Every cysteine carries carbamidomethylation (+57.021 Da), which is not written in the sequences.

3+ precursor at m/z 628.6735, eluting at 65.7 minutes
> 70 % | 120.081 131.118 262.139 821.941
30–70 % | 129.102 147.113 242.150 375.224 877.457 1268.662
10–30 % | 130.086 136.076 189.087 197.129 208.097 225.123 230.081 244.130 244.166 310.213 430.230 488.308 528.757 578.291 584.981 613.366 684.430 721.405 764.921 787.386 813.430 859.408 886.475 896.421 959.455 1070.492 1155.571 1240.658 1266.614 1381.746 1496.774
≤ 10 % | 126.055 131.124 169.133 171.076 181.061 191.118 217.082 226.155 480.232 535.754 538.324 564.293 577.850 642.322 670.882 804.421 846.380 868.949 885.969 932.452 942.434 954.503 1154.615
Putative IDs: {"LQNSTDASRNLPVLIDK": "90%"}
Monoisotopic mass: 1883.0112 Da; Precursor mass error: -6.7 ppm; Measured neutral mass: 1882.999 Da; Order not fixed by the main ion series: S8-L11, P12-V13
Fragment matches: 129.102 [y1-H2O], 130.086 [y1-NH3], 147.113 [y1], 169.133 [PV-CO internal], 171.076 [ST-H2O internal], 189.087 [ST internal], 197.129 [PV internal], 217.082 [TD internal], 225.123 [b2-NH3], 242.150 [b2], 244.130 [y2-H2O], 262.139 [y2], 310.213 [LPV internal], 375.224 [y3], 488.308 [y4], 538.324 [PVLID internal], 577.850 [y10++], 613.366 [y11++], 670.882 [y12++], 684.430 [y6], 721.405 [y13++], 764.921 [y14++], 813.430 [y15-NH3++], 821.941 [y15++], 877.457 [y16-NH3++], 885.969 [y16++], 1070.492 [b10-NH3]

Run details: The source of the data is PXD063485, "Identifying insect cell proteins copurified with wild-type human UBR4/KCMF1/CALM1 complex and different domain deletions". The sample was sourced from Trichoplusia ni. Sample details: strain: High Five cells; material: purified recombinant human UBR4/KCMF1/CALM1 complex with copurified insect proteins; extract: HisTrap affinity and size-exclusion purification. Protein cleavage by trypsin. Instrument: Orbitrap Exploris 480; fragmentation: HCD.